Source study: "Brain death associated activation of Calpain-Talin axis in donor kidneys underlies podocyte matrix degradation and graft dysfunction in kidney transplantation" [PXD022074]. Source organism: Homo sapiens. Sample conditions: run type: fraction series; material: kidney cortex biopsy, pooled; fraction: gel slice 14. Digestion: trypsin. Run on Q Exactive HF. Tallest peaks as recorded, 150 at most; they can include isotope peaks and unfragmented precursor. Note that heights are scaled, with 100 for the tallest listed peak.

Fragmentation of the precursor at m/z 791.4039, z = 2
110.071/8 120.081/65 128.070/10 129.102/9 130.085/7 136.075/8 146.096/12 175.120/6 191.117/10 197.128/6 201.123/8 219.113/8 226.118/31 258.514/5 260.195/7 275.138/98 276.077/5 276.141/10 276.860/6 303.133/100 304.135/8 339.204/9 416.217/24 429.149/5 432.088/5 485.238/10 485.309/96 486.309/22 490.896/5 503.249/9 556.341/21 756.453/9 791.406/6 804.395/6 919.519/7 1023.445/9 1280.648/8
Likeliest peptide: [Delta:H(2)C(2)]-FELSC[Carbamidomethyl]YSLAPQIK (0.85); anything else (0.15)
Modified residues: an acetaldehyde adduct on the N-terminus and carbamidomethylation on C5 | Intensity explained: 84% | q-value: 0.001 | From protein: Argininosuccinate synthase (ASS1, P00966) | Residues: 128-140 | Protein's organism: Homo sapiens | Neutral mass: 1580.793 Da | Order not fixed by the main ion series: F1-E2, S7-L8, P10-Q11, I12-K13
Fragment assignments: immonium F (120.081); y1-H2O (129.102); y1-NH3 (130.085); immonium Y (136.075); a1 (146.096); internal LS (201.123); internal PQ (226.118); y2 (260.195); a2 (275.138); a2 isotope (276.141); b2 (303.133); b2 isotope (304.135); internal PQI (339.204); b3 (416.217); b4-H2O (485.238); y4 (485.309); y4 isotope (486.309); b4 (503.249); y5 (556.341); y7 (756.453); y8 (919.519)